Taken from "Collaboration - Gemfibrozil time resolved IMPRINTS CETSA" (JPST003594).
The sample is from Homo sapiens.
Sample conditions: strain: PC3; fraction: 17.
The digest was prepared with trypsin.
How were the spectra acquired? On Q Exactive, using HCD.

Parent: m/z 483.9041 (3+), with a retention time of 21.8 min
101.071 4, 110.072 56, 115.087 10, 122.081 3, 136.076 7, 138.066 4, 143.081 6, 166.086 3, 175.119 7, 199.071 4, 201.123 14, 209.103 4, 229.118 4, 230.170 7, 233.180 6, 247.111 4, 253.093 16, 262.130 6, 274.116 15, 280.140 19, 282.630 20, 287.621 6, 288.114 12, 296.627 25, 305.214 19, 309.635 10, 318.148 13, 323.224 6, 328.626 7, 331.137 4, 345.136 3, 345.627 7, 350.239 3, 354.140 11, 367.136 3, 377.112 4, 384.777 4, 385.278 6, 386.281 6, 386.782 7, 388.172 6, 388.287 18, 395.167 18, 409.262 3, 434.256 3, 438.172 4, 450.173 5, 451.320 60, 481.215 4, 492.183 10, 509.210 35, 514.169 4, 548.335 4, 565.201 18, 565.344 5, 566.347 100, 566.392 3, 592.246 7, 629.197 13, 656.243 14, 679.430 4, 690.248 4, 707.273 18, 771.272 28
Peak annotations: 451.320 y1 +K(tmtpro); 566.347 y2 +D; 679.430 y3 +I; 143.081 b2 +AA; 280.140 b3 +H; 395.167 b4 +D; 509.210 b5 +N; 656.243 b6 +M(ox); 328.626 b6 2+; 771.272 b7 +D; 548.335 y2-H2O; 262.130 b3-H2O; 492.183 b5-NH3; 592.246 b6-CH4SO; 707.273 b7-CH4SO; 115.087 a2; 481.215 a5; 201.123 DI-CO internal; 209.103 AH internal; 229.118 DI internal; 253.093 HD internal; 367.136 HDN internal; 377.112 DNM(ox) internal; 438.172 AHDN internal; 514.169 HDNM(ox) internal; 110.072 imm(H); 305.214 tag ion
Candidates:
- AAHDNM(ox)DIDK(tmtpro), probability 99%
PTMs: oxidation on M6 and a TMTpro tag on K10 | Chemical formula: C53[13C]7H97N15[15N]2O22S | Theoretical neutral mass: 1448.6890 Da | Intensity explained: 62% | Cleavages seen: 8 of 9 | Precursor neutral mass: 1448.690 Da